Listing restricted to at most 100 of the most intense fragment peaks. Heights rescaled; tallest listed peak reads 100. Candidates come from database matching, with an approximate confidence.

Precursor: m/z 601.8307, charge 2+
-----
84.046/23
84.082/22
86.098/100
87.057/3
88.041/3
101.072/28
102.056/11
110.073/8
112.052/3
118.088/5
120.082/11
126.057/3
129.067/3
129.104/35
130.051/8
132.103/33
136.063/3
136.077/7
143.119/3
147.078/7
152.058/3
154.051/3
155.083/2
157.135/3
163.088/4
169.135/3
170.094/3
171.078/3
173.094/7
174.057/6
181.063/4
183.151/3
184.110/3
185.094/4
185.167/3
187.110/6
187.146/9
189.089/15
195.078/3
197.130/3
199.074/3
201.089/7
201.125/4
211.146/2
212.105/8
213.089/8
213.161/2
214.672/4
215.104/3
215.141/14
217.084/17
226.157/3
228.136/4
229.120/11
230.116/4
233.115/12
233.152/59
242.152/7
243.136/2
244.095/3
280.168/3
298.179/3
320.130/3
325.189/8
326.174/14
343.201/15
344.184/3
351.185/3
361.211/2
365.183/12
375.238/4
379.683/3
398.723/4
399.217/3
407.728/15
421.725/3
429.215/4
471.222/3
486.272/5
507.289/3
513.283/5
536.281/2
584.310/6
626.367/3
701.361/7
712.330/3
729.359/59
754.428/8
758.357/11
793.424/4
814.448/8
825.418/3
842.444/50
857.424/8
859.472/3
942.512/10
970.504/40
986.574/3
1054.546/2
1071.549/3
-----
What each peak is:
132.10: y(1) +L
233.15: y(2) +T
361.21: y(3) +Q
986.57: y(8)
217.08: b(2) +SE
486.27: b(4) +LR
729.36: b(6) +NE
365.18: b(6)(2+)
842.44: b(7) +I
421.73: b(7)(2+)
970.50: b(8) +Q
1071.55: b(9) +T
536.28: b(9)(2+)
215.14: y(2)-H2O
343.20: y(3)-H2O
344.18: y(3)-NH3
199.07: b(2)-H2O
712.33: b(6)-NH3
825.42: b(7)-NH3
189.09: a(2)
701.36: a(6)
814.45: a(7)
942.51: a(8)
212.11: int. QT-H2O
230.12: int. QT
242.15: int. IQ
243.14: int. EL
244.10: int. NE
513.28: int. ELRN
84.05: immonium E-H2O
86.10: immonium L/I
87.06: immonium N
101.07: immonium Q
102.06: immonium E
Rank 1: SELRNEIQTL (confidence 99%)
Modified residues: none
Precursor error: +13.8 ppm
Share of listed intensity explained: 60%
Bonds covered: 6 of 9
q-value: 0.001
Protein's organism: Homo sapiens
Order not fixed by the main ion series: S1-E2, L3-R4, N5-E6

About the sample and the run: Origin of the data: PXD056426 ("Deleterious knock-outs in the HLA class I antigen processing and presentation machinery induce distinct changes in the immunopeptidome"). Species: Homo sapiens. Experimental condition: strain: HAP1; material: cultured cells; extract: HLA class I immunopeptides (W6/32 immunoprecipitation). Take into account that no protease digestion was applied to these peptides. Note that the data were acquired on Q Exactive HF with HCD fragmentation.